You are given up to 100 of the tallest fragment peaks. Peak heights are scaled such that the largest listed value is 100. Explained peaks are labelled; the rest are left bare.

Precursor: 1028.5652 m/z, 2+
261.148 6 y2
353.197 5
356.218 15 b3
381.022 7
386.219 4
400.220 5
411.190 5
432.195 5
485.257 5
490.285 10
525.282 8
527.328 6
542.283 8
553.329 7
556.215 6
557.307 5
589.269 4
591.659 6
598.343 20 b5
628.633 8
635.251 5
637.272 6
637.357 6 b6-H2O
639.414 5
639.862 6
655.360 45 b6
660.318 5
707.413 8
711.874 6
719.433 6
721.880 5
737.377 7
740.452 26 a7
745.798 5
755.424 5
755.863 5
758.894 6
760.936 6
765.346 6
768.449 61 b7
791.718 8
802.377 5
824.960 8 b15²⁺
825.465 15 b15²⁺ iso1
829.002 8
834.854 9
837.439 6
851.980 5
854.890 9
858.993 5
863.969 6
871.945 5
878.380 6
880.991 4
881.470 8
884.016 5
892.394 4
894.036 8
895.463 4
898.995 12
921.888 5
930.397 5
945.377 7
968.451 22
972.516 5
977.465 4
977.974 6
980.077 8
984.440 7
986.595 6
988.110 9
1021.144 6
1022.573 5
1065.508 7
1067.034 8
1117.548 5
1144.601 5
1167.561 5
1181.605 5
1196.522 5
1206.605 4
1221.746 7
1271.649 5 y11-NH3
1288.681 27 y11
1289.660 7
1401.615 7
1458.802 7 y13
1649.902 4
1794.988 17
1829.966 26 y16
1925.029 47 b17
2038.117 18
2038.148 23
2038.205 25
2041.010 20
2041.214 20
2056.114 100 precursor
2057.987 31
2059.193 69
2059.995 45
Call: ILEIEGLPDLKVEQAFEL (moderate, 70%)
Observed mass: 2055.116 Da

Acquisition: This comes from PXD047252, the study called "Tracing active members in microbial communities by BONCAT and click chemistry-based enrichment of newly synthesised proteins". Species in the dataset: Saccharomyces cerevisiae and Escherichia coli str. K-12 substr. W3110. Conditions of this sample: extract: newly synthesised protein eluate (amino acid-blocked streptavidin beads). The digestion used trypsin. What were the spectra measured on? Bruker Daltonics timsTOF series.